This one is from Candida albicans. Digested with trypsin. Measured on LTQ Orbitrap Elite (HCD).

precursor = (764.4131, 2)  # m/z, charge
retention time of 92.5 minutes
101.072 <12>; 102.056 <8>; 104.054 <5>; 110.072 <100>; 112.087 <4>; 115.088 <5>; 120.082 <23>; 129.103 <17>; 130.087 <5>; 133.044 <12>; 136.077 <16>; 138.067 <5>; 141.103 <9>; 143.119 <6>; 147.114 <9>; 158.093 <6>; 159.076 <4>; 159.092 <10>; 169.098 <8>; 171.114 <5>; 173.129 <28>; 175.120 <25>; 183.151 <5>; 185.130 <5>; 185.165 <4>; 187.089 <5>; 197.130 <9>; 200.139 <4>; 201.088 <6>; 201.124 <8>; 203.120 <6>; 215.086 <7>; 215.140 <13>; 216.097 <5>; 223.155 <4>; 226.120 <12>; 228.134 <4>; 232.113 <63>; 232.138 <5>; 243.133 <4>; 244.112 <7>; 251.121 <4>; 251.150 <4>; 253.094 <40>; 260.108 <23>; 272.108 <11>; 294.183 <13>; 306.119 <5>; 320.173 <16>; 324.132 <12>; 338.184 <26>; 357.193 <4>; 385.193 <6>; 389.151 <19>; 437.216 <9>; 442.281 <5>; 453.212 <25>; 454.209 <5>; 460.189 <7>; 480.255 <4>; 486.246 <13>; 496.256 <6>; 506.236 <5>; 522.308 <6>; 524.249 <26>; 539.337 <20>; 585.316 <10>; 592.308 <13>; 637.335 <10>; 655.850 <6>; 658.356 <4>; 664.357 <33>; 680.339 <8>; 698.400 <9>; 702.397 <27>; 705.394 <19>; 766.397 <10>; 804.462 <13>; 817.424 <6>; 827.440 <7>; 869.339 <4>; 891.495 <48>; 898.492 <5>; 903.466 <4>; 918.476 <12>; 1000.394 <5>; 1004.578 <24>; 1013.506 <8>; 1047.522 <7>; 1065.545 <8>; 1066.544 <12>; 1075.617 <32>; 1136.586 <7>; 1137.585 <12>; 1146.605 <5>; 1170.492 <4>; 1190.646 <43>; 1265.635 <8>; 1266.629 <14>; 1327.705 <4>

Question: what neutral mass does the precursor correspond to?
Take the m/z, subtract 1.00728, multiply what remains by 2, and you get 1526.812 Da.

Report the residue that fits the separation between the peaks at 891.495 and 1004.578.
The difference is 113.083, which corresponds to leucine or isoleucine (L/I), residue mass 113.084.

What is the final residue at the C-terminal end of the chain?
R, that is, arginine.

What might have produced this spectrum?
{"SLHDALSVLSQTTR": 0.99}

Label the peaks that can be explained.
101.07: immonium Q, 110.07: immonium H, 112.09: immonium R-NH3, 158.09: y1-NH3+, 173.13: a2+, 175.12: y1+, 185.13: internal AL, 201.12: b2+, 216.10: internal SQ, 223.16: internal LH-CO, 251.15: internal LH, 253.09: internal HD, 320.17: b3-H2O+, 324.13: internal HDA, 338.18: b3+, 437.22: internal LHDA, 453.21: b4+, 496.26: a5+, 506.24: b5-H2O+, 524.25: b5+, 592.31: y5+, 637.34: b6+, 664.36: y12++, 705.39: y6+, 804.46: y7+, 891.50: y8+, 1004.58: y9+, 1075.62: y10+, 1190.65: y11+, 1327.71: y12+

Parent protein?
CCT-beta (CCT2, Q59YC4), residues 383 to 396.

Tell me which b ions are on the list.
b2, b3, b4, b5 and b6.

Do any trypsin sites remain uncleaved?
No missed sites.

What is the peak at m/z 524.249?
Identity of m/z 524.249: b5+ - the first 5 residues (SLHDA), charge 1+.